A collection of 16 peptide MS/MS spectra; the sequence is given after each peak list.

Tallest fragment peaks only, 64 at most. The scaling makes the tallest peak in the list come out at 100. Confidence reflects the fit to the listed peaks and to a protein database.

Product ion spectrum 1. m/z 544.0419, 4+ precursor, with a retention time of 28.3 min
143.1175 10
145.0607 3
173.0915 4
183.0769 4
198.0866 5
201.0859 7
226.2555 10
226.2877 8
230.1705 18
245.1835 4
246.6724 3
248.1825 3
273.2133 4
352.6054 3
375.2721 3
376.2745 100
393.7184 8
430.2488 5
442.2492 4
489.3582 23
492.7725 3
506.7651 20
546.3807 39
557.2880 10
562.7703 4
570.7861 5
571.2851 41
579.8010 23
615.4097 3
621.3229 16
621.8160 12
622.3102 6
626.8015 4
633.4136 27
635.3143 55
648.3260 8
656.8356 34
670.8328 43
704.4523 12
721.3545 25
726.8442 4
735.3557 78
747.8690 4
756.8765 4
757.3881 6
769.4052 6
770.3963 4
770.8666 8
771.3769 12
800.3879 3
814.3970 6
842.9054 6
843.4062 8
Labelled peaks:
ion	m/z
int. SG	145.0607
int. EA-28	173.0915
int. EA-18	183.0769
int. EA	201.0859
intact tag	230.1705
y2^2	245.1835
a1	273.2133
y1	376.2745
b5^2	393.7184
b2	430.2488
b6^2	442.2492
y2	489.3582
b7^2	506.7651
y3	546.3807
b8-17^2	562.7703
b8^2	571.2851
y4-18	615.4097
b9-17^2	626.8015
y4	633.4136
b9^2	635.3143
b10^2	670.8328
y5	704.4523
b11-17^2	726.8442
b11^2	735.3557
b5-17	769.4052
b12^2	770.8666
b13^2	814.3970
b14^2	842.9054
b14^2 iso1	843.4062
Likeliest peptide: [TMT6plex]-AEAERPEEQAEASGLK[TMT6plex] - confident
Calculated mass: 2172.1428 Da
Stretches of unproven order: A1-E2, A3-R5

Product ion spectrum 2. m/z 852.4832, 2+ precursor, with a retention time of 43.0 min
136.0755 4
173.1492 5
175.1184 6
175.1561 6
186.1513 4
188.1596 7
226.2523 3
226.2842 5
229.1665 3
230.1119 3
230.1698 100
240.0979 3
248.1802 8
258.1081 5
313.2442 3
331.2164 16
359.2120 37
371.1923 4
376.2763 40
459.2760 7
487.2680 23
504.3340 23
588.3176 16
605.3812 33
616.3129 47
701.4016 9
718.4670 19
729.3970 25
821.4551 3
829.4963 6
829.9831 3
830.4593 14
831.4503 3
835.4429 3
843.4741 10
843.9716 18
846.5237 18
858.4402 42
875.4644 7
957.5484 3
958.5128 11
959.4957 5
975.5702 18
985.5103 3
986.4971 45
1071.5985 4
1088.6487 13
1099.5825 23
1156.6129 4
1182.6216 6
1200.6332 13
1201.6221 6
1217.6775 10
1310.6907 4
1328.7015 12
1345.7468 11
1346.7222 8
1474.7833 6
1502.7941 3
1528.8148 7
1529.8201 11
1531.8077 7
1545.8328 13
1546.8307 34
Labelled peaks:
ion	m/z
int. TQ	230.1119
intact tag	230.1698
int. QE-18	240.0979
int. QE	258.1081
a1	331.2164
b1	359.2120
int. QEL	371.1923
y1	376.2763
a2	459.2760
b2	487.2680
y2	504.3340
a3	588.3176
y3	605.3812
b3	616.3129
a4	701.4016
y4	718.4670
b4	729.3970
y5-17	829.4963
precursor-18^2	843.4741
precursor-17^2	843.9716
y5	846.5237
b5	858.4402
y6-18	957.5484
y6	975.5702
b6	986.4971
y7	1088.6487
b7	1099.5825
b8-18	1182.6216
b8	1200.6332
y9	1345.7468
Likeliest peptide: [TMT6plex]-EQELEQLTQK[TMT6plex] - confident
Calculated mass: 1702.9507 Da
Stretches of unproven order: none

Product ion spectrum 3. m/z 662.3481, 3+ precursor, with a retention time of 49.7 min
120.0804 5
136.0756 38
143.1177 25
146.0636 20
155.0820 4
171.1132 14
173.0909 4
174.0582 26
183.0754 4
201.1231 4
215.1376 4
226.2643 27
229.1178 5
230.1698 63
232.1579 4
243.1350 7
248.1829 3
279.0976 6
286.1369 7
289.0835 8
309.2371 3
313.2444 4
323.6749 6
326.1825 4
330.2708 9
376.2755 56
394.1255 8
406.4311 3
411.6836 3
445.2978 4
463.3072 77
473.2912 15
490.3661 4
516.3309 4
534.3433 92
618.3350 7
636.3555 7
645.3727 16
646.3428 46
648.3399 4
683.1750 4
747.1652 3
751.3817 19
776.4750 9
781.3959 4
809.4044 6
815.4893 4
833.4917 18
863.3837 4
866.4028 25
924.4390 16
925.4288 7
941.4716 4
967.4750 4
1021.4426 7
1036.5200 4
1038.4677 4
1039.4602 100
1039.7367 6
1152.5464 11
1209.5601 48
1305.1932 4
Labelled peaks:
ion	m/z
immonium Y	136.0756
int. LG-28	143.1177
a1	146.0636
int. LG	171.1132
b1	174.0582
int. DL-28	201.1231
int. LE-28	215.1376
int. DL	229.1178
intact tag	230.1698
y2^2	232.1579
int. LE	243.1350
int. YD	279.0976
int. DLG	286.1369
b2	289.0835
b3^2	323.6749
y1	376.2755
int. YDD	394.1255
y2-18	445.2978
y2	463.3072
int. DK[TMT6plex]	473.2912
y3-18	516.3309
y3	534.3433
int. DK[TMT6plex]Y	636.3555
y4-18	645.3727
b3	646.3428
int. DK[TMT6plex]YD	751.3817
y5	776.4750
b4	809.4044
y6-18	815.4893
y6	833.4917
b5	924.4390
b6-18	1021.4426
b6	1039.4602
b7	1152.5464
b8	1209.5601
Likeliest peptide: [Acetyl]-MDK[TMT6plex]YDDLGLEASK[TMT6plex] - confident
Calculated mass: 1984.0229 Da
Stretches of unproven order: L9-E10

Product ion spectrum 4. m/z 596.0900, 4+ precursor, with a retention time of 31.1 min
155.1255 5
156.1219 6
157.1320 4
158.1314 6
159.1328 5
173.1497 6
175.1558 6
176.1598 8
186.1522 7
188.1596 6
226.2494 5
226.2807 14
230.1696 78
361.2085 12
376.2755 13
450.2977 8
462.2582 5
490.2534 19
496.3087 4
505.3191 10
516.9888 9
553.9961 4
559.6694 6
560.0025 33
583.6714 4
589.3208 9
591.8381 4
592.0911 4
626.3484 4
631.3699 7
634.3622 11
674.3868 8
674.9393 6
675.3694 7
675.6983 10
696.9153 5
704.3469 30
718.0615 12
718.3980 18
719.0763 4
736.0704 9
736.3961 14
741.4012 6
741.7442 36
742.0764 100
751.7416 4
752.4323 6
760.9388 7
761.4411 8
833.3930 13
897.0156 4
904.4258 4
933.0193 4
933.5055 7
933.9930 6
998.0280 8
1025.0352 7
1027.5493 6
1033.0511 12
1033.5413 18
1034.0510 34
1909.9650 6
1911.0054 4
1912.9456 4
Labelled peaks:
ion	m/z
intact tag	230.1696
b1	361.2085
y1	376.2755
y5^3	450.2977
a2	462.2582
b2	490.2534
y4^2	496.3087
y2	505.3191
y7^3	516.9888
y8^3	560.0025
b3	589.3208
precursor-17^4	591.8381
precursor-17^4 iso1	592.0911
b10^3	626.3484
y10^3	631.3699
y3	634.3622
y11^3	674.3868
y5^2	674.9393
b4	704.3469
b5	833.3930
y9^2	897.0156
b6	904.4258
Likeliest peptide: [TMT6plex]-MEVDEAEK[TMT6plex]K[TMT6plex]EEK[TMT6plex] - confident
Calculated mass: 2380.3331 Da
Stretches of unproven order: none

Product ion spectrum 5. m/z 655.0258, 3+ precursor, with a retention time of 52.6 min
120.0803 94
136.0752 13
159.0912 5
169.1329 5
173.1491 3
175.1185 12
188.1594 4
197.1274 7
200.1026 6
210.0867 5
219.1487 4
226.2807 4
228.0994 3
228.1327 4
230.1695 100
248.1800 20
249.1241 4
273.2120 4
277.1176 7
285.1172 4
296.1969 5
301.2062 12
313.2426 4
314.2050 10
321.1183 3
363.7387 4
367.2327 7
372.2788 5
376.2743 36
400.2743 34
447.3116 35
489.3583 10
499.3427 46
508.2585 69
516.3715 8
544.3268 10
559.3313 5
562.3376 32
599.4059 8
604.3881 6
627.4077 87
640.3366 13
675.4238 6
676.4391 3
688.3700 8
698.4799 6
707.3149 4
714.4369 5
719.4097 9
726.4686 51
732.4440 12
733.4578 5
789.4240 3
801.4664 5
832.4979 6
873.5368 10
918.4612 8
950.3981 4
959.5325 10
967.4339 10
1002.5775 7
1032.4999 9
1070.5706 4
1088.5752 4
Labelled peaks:
ion	m/z
intact tag	230.1695
y1	376.2743
y2	489.3583
b3	559.3313
y3	604.3881
b4	688.3700
y4	719.4097
b5	789.4240
y5	832.4979
b6	918.4612
b7	1032.4999
Likeliest peptide: [TMT6plex]-ESLETENVLDDIK[TMT6plex] - probable
Calculated mass: 1962.0563 Da
Stretches of unproven order: E1-L3

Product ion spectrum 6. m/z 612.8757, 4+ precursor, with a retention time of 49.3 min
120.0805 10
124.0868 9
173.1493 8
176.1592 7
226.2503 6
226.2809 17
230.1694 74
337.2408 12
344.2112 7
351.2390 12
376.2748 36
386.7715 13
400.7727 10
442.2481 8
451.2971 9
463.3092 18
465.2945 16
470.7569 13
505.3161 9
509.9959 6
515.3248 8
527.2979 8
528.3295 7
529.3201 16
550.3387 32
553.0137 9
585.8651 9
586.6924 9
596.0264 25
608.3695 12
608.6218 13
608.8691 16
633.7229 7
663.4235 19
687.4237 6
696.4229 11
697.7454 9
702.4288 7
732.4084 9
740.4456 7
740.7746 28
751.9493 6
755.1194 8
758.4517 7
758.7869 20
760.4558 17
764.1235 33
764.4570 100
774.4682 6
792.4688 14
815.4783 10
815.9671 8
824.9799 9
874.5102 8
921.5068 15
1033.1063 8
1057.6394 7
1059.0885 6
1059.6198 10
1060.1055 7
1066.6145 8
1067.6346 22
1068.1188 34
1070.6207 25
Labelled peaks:
ion	m/z
intact tag	230.1694
b1	344.2112
b2^2	351.2390
y1	376.2748
b3^2	400.7727
y2	463.3092
b4^2	465.2945
b7^3	509.9959
b5^2	529.3201
y3	550.3387
b8^3	553.0137
b6^2	585.8651
b9^3	596.0264
precursor-18^4	608.3695
precursor-17^4	608.6218
precursor-17^4 iso1	608.8691
b10^3	633.7229
y4	663.4235
y8-18^2	687.4237
y8^2	696.4229
y12^3	702.4288
y9-17^2	751.9493
y9^2	760.4558
y5	792.4688
y10-18^2	815.9671
y10^2	824.9799
y11^2	874.5102
y6	921.5068
b5	1057.6394
Likeliest peptide: [TMT6plex]-NK[TMT6plex]VEQLK[TMT6plex]EELSSK[TMT6plex] - confident
Calculated mass: 2447.4771 Da
Stretches of unproven order: none

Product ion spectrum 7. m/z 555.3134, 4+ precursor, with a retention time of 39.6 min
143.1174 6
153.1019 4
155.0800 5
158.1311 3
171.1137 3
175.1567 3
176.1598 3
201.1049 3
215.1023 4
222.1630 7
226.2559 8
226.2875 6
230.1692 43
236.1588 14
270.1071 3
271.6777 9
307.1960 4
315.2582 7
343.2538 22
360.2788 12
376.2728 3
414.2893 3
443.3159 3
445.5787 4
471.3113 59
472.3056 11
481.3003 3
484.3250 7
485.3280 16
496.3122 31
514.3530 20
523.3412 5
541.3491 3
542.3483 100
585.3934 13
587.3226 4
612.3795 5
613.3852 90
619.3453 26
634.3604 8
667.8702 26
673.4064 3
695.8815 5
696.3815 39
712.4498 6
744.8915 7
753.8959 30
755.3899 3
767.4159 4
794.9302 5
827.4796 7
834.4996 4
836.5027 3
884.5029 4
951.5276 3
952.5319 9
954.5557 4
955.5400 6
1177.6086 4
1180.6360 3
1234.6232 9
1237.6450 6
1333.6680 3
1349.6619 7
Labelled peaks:
ion	m/z
int. AV-28	143.1174
int. GP	155.0800
int. AV	171.1137
int. VD	215.1023
intact tag	230.1692
int. DGP	270.1071
a1	315.2582
b1	343.2538
a2	443.3159
y7^3	445.5787
b2	471.3113
y4^2	496.3122
a3	514.3530
b3	542.3483
a4	585.3934
b4	613.3852
y6^2	619.3453
y3	634.3604
y7^2	667.8702
y8^2	696.3815
b5	712.4498
y9-18^2	744.8915
y9^2	753.8959
b6	827.4796
b7	884.5029
Likeliest peptide: [TMT6plex]-LQAAVDGPMDK[TMT6plex]K[TMT6plex]EE - confident
Calculated mass: 2217.2284 Da
Stretches of unproven order: M9-D10, K12-E14

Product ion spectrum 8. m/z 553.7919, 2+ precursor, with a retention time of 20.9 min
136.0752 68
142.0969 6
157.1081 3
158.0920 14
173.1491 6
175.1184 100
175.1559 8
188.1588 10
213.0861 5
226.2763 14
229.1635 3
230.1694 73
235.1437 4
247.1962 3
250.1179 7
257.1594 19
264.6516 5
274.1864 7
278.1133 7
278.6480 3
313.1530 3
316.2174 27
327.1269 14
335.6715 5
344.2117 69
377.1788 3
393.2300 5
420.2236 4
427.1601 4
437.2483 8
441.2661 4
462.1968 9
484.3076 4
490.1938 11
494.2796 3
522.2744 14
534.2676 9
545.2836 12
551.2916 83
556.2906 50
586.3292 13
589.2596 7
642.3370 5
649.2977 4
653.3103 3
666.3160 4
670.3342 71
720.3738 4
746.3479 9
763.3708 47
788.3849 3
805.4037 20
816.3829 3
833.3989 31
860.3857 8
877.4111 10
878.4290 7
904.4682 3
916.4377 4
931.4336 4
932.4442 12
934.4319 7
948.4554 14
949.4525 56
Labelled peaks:
ion	m/z
immonium Y	136.0752
y1-18	157.1081
y1-17	158.0920
y1	175.1184
int. PD	213.0861
intact tag	230.1694
int. NY-28	250.1179
y2-17	257.1594
y2	274.1864
int. NY	278.1133
a1	316.2174
int. PDN	327.1269
b1	344.2117
int. NYV	377.1788
y3-17	420.2236
y3	437.2483
b2	441.2661
int. PDNY	490.1938
y4-17	534.2676
precursor-17^2	545.2836
y4	551.2916
b3	556.2906
int. PDNYV	589.2596
a4	642.3370
y5-17	649.2977
b4-17	653.3103
y5	666.3160
b4	670.3342
y6-17	746.3479
y6	763.3708
a5	805.4037
b5	833.3989
Likeliest peptide: [TMT6plex]-NPDNYVR - confident
Calculated mass: 1105.5719 Da
Stretches of unproven order: none

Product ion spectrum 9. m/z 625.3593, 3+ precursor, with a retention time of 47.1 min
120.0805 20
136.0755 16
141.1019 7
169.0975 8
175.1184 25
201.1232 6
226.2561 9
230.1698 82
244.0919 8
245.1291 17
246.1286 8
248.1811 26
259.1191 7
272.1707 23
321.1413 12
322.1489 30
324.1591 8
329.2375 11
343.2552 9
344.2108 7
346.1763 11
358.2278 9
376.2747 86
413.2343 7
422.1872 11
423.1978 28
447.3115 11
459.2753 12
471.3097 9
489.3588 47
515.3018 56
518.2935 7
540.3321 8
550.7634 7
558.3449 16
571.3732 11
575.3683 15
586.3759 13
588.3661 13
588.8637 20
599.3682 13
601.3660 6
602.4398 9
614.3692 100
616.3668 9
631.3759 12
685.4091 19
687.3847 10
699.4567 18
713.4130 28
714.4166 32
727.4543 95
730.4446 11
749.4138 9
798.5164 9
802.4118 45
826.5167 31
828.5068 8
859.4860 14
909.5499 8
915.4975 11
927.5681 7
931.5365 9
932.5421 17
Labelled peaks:
ion	m/z
intact tag	230.1698
y1	376.2747
b2	459.2753
y2	489.3588
b3-18	540.3321
b3	558.3449
y3	602.4398
b4	687.3847
y4-17	699.4567
b5	802.4118
y5-17	828.5068
b6	915.4975
Likeliest peptide: [TMT6plex]-TQVEDLNENLLK[TMT6plex] - confident
Calculated mass: 1873.0562 Da
Stretches of unproven order: T1-Q2, N7-N9

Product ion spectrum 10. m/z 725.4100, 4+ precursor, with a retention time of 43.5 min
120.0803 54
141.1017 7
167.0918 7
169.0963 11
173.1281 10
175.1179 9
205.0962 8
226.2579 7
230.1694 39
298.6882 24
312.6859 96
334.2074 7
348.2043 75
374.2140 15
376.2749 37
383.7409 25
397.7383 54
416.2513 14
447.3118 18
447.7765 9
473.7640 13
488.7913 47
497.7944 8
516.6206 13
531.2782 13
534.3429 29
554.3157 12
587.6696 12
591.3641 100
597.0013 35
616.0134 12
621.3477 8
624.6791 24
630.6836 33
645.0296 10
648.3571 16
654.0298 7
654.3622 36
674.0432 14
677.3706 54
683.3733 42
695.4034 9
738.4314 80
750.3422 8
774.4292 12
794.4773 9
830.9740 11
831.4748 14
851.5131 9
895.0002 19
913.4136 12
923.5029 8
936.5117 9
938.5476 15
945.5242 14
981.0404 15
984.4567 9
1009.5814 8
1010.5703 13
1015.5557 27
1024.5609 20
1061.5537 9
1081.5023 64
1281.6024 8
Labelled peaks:
ion	m/z
immonium F	120.0803
int. FG	205.0962
intact tag	230.1694
y1	376.2749
b3^2	416.2513
y2	447.3118
b4^2	473.7640
b7^3	516.6206
b5^2	531.2782
y3	534.3429
b8^3	554.3157
y4	591.3641
b9^3	597.0013
b10^3	630.6836
b11^3	654.3622
b12^3	683.3733
y5	738.4314
b7^2	774.4292
b8^2	830.9740
b8^2 iso1	831.4748
y6	851.5131
b9^2	895.0002
b10-18^2	936.5117
y7	938.5476
b10^2	945.5242
b11^2	981.0404
y8	1009.5814
b12-18^2	1015.5557
b12^2	1024.5609
b5	1061.5537
Likeliest peptide: [TMT6plex]-K[TMT6plex]EDDDK[TMT6plex]ELQTASIFGSAK[TMT6plex] - confident
Calculated mass: 2897.6157 Da
Stretches of unproven order: K1-D3, K6-E7

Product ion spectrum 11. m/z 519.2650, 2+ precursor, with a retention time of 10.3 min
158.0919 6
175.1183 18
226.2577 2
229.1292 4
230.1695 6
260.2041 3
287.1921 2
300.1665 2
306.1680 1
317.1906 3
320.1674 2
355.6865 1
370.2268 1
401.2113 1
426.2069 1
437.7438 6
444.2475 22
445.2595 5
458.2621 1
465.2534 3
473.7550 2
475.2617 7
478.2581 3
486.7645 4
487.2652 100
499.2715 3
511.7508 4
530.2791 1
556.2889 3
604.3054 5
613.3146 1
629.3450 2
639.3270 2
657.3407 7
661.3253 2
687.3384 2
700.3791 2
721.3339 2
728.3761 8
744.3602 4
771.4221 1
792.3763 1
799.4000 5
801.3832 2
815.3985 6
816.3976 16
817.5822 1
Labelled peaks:
ion	m/z
y1-17	158.0919
y1	175.1183
y2-17	229.1292
intact tag	230.1695
b1	287.1921
y3-17	300.1665
y3	317.1906
b2-64	370.2268
y4-17	401.2113
y5	475.2617
precursor-64^2	487.2652
b3-64	499.2715
b4-64	556.2889
y6	604.3054
b5-64	657.3407
y7-64	687.3384
b5	721.3339
b6-64	728.3761
b6	792.3763
Likeliest peptide: [TMT6plex]-GM[Oxidation]EGTAAR - confident
Calculated mass: 1036.5174 Da
Stretches of unproven order: G4-T5

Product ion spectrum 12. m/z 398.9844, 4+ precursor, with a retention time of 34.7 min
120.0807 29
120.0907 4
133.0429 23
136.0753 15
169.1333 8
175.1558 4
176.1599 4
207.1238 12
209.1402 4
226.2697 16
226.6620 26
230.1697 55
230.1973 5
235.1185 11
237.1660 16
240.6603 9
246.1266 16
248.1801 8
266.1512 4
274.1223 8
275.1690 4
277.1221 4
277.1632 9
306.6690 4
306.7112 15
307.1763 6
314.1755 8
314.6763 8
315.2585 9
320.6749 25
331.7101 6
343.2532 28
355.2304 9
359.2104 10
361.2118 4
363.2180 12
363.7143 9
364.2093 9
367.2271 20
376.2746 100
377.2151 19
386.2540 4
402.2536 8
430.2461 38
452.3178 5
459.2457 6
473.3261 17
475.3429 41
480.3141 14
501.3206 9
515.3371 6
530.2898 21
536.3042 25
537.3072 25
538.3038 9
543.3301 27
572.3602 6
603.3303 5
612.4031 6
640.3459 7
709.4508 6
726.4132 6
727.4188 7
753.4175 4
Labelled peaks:
ion	m/z
immonium C(cam)	133.0429
intact tag	230.1697
b2^2	240.6603
y3^2	306.7112
a1	315.2585
b3^2	320.6749
b1	343.2532
y4^2	355.2304
y1	376.2746
b4^2	377.2151
a2	452.3178
y2	475.3429
b2	480.3141
y3	612.4031
b3	640.3459
y4	709.4508
b4	753.4175
Likeliest peptide: [TMT6plex]-LHC[Carbamidomethyl]IMPHVK[TMT6plex] - confident
Calculated mass: 1591.9097 Da
Stretches of unproven order: none

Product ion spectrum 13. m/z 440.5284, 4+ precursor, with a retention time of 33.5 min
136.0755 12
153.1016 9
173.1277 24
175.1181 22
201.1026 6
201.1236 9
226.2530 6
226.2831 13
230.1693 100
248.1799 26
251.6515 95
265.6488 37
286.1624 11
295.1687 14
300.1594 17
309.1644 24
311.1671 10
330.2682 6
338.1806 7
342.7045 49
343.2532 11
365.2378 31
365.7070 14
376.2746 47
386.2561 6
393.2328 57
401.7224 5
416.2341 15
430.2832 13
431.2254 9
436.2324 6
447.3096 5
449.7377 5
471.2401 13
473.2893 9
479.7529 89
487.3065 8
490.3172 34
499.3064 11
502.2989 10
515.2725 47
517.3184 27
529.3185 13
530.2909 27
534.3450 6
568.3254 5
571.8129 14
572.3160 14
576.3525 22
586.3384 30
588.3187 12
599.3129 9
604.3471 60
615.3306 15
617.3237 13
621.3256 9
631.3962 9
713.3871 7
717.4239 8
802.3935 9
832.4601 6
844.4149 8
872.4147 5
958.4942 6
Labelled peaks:
ion	m/z
intact tag	230.1693
y1	376.2746
b2	416.2341
y2-17	430.2832
y2	447.3096
y3-17	517.3184
b3	529.3185
y3	534.3450
y4	631.3962
Likeliest peptide: [TMT6plex]-GEIIEK[TMT6plex]PSAK[TMT6plex] - probable
Calculated mass: 1758.0860 Da
Stretches of unproven order: G1-E2, I4-K6

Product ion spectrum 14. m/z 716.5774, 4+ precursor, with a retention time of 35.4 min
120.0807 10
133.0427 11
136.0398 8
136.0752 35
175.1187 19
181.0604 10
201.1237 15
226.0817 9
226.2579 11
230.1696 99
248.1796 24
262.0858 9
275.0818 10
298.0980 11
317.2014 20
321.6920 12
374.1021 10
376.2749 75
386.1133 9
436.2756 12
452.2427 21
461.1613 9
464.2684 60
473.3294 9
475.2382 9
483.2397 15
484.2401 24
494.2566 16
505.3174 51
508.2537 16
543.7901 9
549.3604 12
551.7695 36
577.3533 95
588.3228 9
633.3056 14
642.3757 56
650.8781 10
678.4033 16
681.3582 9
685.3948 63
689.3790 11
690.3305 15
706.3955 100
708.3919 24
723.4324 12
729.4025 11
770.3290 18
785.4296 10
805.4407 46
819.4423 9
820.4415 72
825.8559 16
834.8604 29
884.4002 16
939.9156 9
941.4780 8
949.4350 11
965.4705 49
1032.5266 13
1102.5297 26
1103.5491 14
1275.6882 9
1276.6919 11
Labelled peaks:
ion	m/z
immonium F	120.0807
immonium C(cam)	133.0427
immonium Y	136.0752
intact tag	230.1696
int. NM[Oxidation]	262.0858
int. C[Carbamidomethyl]N	275.0818
int. HC[Carbamidomethyl]	298.0980
b1	317.2014
y3^2	321.6920
y1	376.2749
a2	436.2756
int. YHC[Carbamidomethyl]	461.1613
b2	464.2684
y5^2	483.2397
y2	505.3174
a3	549.3604
y6^2	551.7695
b3	577.3533
y7^2	633.3056
y3	642.3757
a4	678.4033
b4	706.3955
y9^2	770.3290
y4	805.4407
b5	820.4415
y10-18^2	825.8559
y10^2	834.8604
y11^2	884.4002
y12-18^2	939.9156
y5	965.4705
y6	1102.5297
Likeliest peptide: [TMT6plex]-SFLENM[Oxidation]EVEC[Carbamidomethyl]NYHC[Carbamidomethyl]YHEK[TMT6plex] - confident
Calculated mass: 2862.2817 Da
Stretches of unproven order: M6-E7, C10-N11

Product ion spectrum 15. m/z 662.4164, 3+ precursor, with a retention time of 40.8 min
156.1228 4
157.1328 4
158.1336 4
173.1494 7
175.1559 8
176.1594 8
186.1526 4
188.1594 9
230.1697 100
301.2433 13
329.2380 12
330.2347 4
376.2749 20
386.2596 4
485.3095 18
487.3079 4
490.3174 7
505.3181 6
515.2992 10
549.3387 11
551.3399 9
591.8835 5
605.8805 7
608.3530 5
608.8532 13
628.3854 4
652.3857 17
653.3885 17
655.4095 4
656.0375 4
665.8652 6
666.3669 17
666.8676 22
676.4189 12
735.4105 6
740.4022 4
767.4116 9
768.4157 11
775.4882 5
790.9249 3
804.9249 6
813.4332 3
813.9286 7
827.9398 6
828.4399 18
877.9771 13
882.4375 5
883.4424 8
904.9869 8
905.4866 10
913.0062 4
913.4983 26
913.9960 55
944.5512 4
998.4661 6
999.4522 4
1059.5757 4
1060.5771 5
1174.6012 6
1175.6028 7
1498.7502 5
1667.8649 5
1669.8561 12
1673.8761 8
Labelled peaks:
ion	m/z
intact tag	230.1697
y1	376.2749
b5^2	485.3095
y2	490.3174
b6^2	549.3387
b7^2	605.8805
b8^2	655.4095
y4	676.4189
y5	775.4882
Likeliest peptide: [TMT6plex]-LK[TMT6plex]PGDQLVSVNK[TMT6plex] - probable
Calculated mass: 1984.2289 Da
Stretches of unproven order: L1-D5, S9-V10

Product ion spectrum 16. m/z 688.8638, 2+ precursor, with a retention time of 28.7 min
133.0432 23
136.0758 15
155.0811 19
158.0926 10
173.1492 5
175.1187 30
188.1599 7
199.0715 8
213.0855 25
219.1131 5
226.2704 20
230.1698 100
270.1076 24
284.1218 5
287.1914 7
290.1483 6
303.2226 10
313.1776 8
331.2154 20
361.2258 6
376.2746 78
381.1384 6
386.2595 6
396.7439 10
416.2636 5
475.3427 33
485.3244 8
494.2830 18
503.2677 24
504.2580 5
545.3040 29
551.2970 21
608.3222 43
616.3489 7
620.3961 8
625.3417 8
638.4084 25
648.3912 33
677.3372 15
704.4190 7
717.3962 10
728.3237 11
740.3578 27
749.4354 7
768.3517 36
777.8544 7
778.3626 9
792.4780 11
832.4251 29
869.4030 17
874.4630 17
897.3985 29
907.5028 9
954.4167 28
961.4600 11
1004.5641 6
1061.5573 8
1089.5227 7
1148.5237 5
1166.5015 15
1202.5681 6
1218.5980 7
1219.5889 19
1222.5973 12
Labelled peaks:
ion	m/z
y1-17	158.0926
y1	175.1187
intact tag	230.1698
b1	287.1914
y3	416.2636
b3	503.2677
y4	545.3040
b4	616.3489
b5	717.3962
b6	832.4251
y7	874.4630
b7	961.4600
b8	1089.5227
Likeliest peptide: [TMT6plex]-GTDLTDEQIR - confident
Calculated mass: 1375.7146 Da
Stretches of unproven order: T2-D3

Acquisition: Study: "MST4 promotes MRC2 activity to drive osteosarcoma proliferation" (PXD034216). Sample: Homo sapiens. Sample conditions: strain: SaOS-2; material: osteosarcoma cells; tmt mix: MST4 overexpression and empty vector control, three replicates each. Protease: trypsin. Run on Orbitrap Fusion, fragmented with HCD.